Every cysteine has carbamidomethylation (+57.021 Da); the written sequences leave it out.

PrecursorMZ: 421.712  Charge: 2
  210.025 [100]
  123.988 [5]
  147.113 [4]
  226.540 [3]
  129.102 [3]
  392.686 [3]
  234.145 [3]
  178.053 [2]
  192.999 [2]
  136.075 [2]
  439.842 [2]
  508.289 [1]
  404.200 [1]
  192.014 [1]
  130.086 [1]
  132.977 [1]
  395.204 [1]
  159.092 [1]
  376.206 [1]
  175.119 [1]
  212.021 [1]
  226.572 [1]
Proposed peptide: NGYLYGR (90%)
PTMs: none
Calculated monoisotopic mass: 841.4083 Da
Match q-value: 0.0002
Source protein: Peptidase M20 dimerisation domain-containing protein (FOMPIDRAFT_1165018, S8E1F0)
Protein positions: 595-601
Marked peaks: [(136.075, "immonium Y"), (508.289, "y4+"), (395.204, "y3+"), (175.119, "y1+")]

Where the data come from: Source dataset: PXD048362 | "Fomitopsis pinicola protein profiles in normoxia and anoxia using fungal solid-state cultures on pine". Sample origin: Fomitopsis pinicola. Digestion of the proteins employed trypsin. Spectra from Orbitrap Exploris 480.